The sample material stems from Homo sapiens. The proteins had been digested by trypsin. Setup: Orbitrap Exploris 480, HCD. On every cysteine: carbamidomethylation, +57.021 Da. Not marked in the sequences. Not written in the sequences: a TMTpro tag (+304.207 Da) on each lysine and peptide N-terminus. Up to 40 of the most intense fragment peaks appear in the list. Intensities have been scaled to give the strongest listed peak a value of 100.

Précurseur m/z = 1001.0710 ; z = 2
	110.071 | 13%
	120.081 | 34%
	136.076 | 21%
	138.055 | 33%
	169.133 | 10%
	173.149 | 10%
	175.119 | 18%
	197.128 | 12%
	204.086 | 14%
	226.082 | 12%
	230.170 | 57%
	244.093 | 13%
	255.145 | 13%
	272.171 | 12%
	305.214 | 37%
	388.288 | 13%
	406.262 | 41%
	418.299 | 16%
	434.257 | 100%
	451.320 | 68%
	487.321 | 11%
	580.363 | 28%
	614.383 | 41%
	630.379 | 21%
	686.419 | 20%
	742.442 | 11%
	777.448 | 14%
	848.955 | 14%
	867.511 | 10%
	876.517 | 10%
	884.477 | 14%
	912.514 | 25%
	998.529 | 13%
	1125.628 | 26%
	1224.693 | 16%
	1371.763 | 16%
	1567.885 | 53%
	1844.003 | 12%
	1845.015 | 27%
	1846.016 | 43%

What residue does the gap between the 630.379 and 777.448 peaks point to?
Gap of 147.069 observed, consistent with residue mass 147.068 for phenylalanine (F).

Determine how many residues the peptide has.
Length: 16 residues.

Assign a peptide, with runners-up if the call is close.
EPVFVGGVPESLLTPR
Estimated confidence: confident
Competing matches: n/a

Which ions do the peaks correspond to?
434.257 (b1), 1567.885 (y15), 406.262 (a1), 305.214 (tag ion), 120.081 (immonium F), 1125.628 (y11), 912.514 (y8), 630.379 (b3), 686.419 (y6), 175.119 (y1), 1371.763 (y13), 1224.693 (y12), 777.448 (b4), 255.145 (y2-NH3), 272.171 (y2), 197.128 (int PV), 169.133 (int PV-CO), 876.517 (b5)